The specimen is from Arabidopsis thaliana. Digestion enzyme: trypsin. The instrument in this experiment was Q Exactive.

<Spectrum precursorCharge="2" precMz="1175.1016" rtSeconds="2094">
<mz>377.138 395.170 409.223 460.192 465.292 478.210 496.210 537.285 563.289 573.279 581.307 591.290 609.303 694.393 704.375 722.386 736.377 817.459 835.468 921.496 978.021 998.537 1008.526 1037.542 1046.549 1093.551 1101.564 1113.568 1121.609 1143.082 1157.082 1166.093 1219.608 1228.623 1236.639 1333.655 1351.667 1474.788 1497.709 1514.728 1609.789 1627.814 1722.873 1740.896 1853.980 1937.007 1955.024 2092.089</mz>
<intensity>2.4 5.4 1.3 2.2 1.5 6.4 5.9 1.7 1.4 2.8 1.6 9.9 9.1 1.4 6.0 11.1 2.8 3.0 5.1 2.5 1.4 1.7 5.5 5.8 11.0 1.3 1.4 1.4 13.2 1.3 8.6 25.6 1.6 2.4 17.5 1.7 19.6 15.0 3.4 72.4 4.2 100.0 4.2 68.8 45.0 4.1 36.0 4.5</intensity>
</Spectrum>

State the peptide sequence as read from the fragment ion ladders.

Precursor neutral mass is 2348.189 Da (m/z 1175.1016, charge state 2+).

y series, read from the C-terminus, beginning at water plus a proton (19.018):
y 409.223: +390.205 = an unresolved gap
y 537.285: +128.062 = Q
y 736.377: +199.092 = maybe A + Q; order not shown
y 921.496: +185.119 = K(+57.02)
y 1008.526: +87.030 = S
y 1121.609: +113.083 = L/I
y 1236.639: +115.030 = D
y 1351.667: +115.028 = D
y 1514.728: +163.061 = Y
y 1627.814: +113.086 = L/I
y 1740.896: +113.082 = L/I
y 1853.980: +113.084 = L/I
y 1955.024: +101.044 = T
y 2092.089: +137.065 = H
Beyond the last y ion, up to the whole peptide (MH+): 257.11 = maybe A + W, or E + Q; order not shown

b ladder, read from the N-terminal end, beginning with a proton (1.007):
b 395.170: +394.163 = an unresolved gap
b 609.303: +214.133 = maybe L/I + T; order not shown
b 722.386: +113.083 = L/I
b 835.468: +113.082 = L/I
b 998.537: +163.069 = Y
b 1113.568: +115.031 = D

Partial sequence: [257.11]HTLLLYDDLSK[+57.0215][199.092]Q[390.205]. Leu and Ile weigh the same, so both are written L.

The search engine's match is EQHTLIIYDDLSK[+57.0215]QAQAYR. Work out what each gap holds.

The gap of 257.11 is EQ, calculated 257.101.
The gap of 199.092 is QA, calculated 199.096.
The gap of 390.205 is AYR, calculated 390.202.
Total: 2348.176 Da calculated, 2348.189 Da from the precursor.

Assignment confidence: 90%
Matched peaks: y3 +AYR (409.223), y4 +Q (537.285), y6 +QA (736.377), y7 +K[+57.0215] (921.496), y8 +S (1008.526), y9 +L (1121.609), y10 +D (1236.639), y11 +D (1351.667), y12 +Y (1514.728), y13 +I (1627.814), y14 +I (1740.896), y15 +L (1853.980), y16 +T (1955.024), y16^2 (978.021), y17 +H (2092.089), y17^2 (1046.549), b3 +EQH (395.170), b5 +TL (609.303), b6 +I (722.386), b7 +I (835.468), b8 +Y (998.537), b9 +D (1113.568), y10-NH3 (1219.608), y11-H2O (1333.655), y12-NH3 (1497.709), y13-H2O (1609.789), y14-H2O (1722.873), y16-H2O (1937.007), y17-H2O^2 (1037.542), y18-H2O^2 (1101.564), b4-H2O (478.210), b5-H2O (591.290), b6-H2O (704.375), b7-H2O (817.459), a5 (581.307), a6 (694.393), p-H2O^2 (1166.093)